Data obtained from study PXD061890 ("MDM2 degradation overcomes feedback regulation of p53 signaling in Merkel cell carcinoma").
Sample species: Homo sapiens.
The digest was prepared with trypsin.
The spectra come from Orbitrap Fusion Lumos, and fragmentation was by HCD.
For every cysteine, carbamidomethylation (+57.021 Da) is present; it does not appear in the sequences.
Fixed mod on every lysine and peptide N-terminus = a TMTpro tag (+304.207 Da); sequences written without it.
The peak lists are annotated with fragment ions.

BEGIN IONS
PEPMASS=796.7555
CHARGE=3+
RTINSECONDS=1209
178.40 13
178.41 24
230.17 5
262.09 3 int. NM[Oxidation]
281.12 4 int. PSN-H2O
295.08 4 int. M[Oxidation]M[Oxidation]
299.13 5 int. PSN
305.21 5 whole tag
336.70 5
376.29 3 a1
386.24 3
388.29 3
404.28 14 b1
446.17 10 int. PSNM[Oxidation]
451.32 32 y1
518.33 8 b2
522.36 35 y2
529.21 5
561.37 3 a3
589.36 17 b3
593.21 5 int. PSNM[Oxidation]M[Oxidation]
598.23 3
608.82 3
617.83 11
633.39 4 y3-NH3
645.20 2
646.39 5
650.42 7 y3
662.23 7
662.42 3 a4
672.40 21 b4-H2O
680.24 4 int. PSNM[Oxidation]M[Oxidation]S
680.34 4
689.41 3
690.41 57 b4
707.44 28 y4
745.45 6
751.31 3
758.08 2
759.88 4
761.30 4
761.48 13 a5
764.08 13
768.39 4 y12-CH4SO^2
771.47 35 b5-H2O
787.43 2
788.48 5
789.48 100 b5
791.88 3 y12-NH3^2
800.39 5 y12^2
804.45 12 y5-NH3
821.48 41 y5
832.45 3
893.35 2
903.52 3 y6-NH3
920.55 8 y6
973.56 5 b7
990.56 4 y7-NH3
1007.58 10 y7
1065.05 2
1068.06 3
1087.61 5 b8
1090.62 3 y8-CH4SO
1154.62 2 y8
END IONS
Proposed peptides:
  VNATVPSNM[Oxidation]M[Oxidation]SVNGQAK (almost certain)
Modifications: oxidation on M9 and oxidation on M10 | Matched intensity: 79% | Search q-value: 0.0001 | Species: Homo sapiens | Order not fixed by the main ion series: P6-S7